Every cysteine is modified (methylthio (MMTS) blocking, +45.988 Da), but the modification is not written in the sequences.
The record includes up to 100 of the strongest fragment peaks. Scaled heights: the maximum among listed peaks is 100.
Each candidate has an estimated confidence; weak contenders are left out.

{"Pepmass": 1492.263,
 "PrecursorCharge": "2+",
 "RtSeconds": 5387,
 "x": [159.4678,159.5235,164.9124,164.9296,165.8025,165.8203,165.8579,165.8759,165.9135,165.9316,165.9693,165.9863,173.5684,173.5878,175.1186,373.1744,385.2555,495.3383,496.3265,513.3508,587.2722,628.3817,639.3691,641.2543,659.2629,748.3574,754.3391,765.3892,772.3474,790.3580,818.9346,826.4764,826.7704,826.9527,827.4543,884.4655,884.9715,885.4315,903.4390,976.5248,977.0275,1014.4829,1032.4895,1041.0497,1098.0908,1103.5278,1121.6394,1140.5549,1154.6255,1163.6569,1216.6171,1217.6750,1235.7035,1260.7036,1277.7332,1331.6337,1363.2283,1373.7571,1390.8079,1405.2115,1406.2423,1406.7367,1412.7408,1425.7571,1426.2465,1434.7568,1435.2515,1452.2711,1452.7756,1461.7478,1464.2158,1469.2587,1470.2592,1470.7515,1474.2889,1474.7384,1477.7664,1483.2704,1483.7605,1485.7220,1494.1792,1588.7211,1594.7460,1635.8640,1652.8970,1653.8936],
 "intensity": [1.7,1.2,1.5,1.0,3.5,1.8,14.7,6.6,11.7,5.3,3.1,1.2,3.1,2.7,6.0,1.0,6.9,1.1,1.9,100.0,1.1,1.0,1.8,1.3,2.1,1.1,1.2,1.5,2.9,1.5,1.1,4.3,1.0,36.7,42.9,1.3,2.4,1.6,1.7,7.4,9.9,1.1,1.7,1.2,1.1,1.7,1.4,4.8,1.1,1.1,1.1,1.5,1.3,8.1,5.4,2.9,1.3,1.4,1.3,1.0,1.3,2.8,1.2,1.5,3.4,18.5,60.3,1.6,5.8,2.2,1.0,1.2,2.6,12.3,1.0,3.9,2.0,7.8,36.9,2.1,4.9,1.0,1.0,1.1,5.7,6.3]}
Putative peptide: DGSASGTTLLEALDCILPPTRPTDKPLR (0.99)
PTMs: only the fixed ones
Molecular formula: C127H215N35O43S2
Monoisotopic mass: 2982.5154 Da
Share of listed intensity explained: 76%
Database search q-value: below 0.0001
Organism: Mus musculus
Explained peaks: 175.1186 (y1) | 385.2555 (y3) | 495.3383 (y4-H2O) | 496.3265 (y4-NH3) | 513.3508 (y4) | 628.3817 (y5) | 659.2629 (b8-H2O) | 772.3474 (b9-H2O) | 790.3580 (b9) | 826.4764 (y7) | 826.9527 (y14++) | 827.4543 (y14++ isotope) | 884.4655 (y15++) | 884.9715 (y15++ isotope) | 885.4315 (b10-H2O) | 903.4390 (b10) | 976.5248 (y17++) | 977.0275 (y17++ isotope) | 1014.4829 (b11-H2O) | 1032.4895 (b11) | 1041.0497 (y18++) | 1103.5278 (b12) | 1163.6569 (y10-NH3) | 1216.6171 (b13) | 1260.7036 (y11-NH3) | 1277.7332 (y11) | 1331.6337 (b14) | 1390.8079 (y12) | 1405.2115 (b27++) | 1406.2423 (y26++) | 1406.7367 (y26++ isotope) | 1425.7571 (y27-H2O++) | 1426.2465 (y27-NH3++) | 1434.7568 (y27++) | 1435.2515 (y27++ isotope) | 1483.2704 (precursor-H2O++) | 1483.7605 (precursor-NH3++) | 1635.8640 (y14-NH3) | 1652.8970 (y14) | 1653.8936 (y14 isotope)

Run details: Derived from Mus musculus. Conditions of this sample: material: lacrimal gland; strain: NOR/LtJ (NOD-derived); health: Sjögren's disease model (dry eye); time: 38 weeks of age; extract: urea lysate, S-Trap tryptic digest. Protease used: trypsin. Setup: Orbitrap Fusion ETD, HCD.